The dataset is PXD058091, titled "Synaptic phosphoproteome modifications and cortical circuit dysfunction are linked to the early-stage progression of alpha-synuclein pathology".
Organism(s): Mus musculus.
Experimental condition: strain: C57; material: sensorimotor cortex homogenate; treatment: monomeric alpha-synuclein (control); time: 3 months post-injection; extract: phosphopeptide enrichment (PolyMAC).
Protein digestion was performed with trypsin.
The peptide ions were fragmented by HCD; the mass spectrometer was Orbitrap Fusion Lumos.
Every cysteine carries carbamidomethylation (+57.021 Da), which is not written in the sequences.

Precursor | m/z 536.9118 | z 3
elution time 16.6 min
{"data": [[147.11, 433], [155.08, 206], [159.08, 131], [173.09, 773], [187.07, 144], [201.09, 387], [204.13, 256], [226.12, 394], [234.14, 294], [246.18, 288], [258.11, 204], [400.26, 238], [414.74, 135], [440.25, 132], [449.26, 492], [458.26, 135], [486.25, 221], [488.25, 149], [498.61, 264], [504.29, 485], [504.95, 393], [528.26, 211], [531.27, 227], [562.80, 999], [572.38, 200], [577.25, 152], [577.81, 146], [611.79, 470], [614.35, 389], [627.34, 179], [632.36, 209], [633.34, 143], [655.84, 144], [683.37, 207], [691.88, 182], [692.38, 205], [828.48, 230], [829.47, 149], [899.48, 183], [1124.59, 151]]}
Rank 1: AEGEPQEES(ph)PLKSK (0.99)
Modified residues: phosphorylation on S9
Chemical formula: C64H106N17O29P
Intensity explained: 39%
Backbone bonds with an ion: 6 of 13
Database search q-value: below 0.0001
Neutral mass: 1607.714 Da
Stretches of unproven order: A1-E2, P5-S9, P10-K12
Assignments:
| m/z | ion |
|---|---|
| 562.80 | y(10)-H3PO4²⁺ |
| 173.09 | a(2) |
| 611.79 | y(10)²⁺ |
| 147.11 | y(1) |
| 201.09 | b(2) |
| 234.14 | y(2) |
| 258.11 | b(3) |
| 572.38 | y(5) |
| 899.48 | y(8)-H3PO4 |
| 1124.59 | y(10)-H3PO4 |
| 655.84 | y(12)-H3PO4²⁺ |